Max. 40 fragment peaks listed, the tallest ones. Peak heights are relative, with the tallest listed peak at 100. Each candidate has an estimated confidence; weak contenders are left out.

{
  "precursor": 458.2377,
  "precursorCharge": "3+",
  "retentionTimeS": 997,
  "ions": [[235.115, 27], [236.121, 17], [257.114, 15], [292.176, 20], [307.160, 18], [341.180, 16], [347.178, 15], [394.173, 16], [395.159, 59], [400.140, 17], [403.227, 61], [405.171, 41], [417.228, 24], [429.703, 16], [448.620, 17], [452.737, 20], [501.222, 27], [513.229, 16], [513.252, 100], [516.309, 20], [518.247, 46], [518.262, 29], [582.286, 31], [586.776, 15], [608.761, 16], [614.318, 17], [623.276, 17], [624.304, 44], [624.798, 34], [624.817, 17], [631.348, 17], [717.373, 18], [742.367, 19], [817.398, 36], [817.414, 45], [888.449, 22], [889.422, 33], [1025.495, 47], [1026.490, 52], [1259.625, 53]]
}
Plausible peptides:
#1 LPHHAGELDVER (very strong)
Calculated mass: 1371.6895 Da
Error: +1.3 ppm
Bonds covered: 8 of 11
Organism: Caulobacter vibrioides
Observed mass: 1371.691 Da
Order taken from the database: P2-H3, V10-R12
Fragment ions:
- 307.160: b6++
- 403.227: y3
- 501.222: y4-NH3
- 513.252: y9++
- 518.262: y4
- 614.318: y5-NH3
- 631.348: y5
- 742.367: b7
- 817.398: y7
- 888.449: y8
- 1025.495: y9
- 1026.490: y9 iso1
- 1259.625: y11

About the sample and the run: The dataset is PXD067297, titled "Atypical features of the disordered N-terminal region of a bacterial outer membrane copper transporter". In terms of species, the sample is from Caulobacter vibrioides NA1000. Protein digestion was performed with trypsin. Note that the instrument was timsTOF Pro.